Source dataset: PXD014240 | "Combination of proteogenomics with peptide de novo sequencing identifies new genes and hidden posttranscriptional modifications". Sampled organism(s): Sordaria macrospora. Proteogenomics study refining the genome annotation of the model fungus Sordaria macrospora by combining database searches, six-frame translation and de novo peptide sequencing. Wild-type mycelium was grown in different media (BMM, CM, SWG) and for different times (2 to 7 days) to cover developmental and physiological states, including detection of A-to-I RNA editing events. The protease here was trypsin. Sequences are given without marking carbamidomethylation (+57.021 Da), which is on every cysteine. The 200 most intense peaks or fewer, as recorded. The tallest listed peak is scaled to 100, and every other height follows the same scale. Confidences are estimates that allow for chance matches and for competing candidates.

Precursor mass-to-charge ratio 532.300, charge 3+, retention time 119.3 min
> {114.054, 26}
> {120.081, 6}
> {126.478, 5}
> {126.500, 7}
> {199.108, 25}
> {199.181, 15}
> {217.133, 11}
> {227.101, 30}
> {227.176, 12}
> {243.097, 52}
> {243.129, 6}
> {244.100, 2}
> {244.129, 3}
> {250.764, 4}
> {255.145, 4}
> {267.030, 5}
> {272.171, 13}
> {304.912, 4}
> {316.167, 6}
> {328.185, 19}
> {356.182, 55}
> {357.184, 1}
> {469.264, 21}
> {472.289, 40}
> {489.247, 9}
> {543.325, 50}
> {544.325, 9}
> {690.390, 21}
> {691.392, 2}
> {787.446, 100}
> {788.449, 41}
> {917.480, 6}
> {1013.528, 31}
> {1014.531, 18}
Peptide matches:
1. [Acetyl]-AELLLPEPFASIPR, 99%
Chemical formula: C75H119N17O21
Theoretical neutral mass: 1593.8766 Da
Explained intensity: 91%
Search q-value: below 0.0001
Measured neutral mass: 1593.878 Da
Order not fixed by the main ion series: P6-E7, S11-I12, P13-R14
Peak identities: 787.446 = y(7); 356.182 = b(3); 243.097 = b(2); 543.325 = y(5); 788.449 = y(7) 13C; 472.289 = y(4); 1013.528 = y(9); 227.101 = int. PE; 114.054 = b(1); 199.108 = int. PE-CO; 690.390 = y(6); 469.264 = b(4); 328.185 = a(3); 1014.531 = y(9) 13C; 199.181 = int. LL-CO; 272.171 = y(2); 227.176 = int. LL; 544.325 = y(5) 13C; 120.081 = immonium F; 316.167 = int. PFA; 255.145 = y(2)-NH3; 244.100 = b(2) 13C; 691.392 = y(6) 13C; 357.184 = b(3) 13C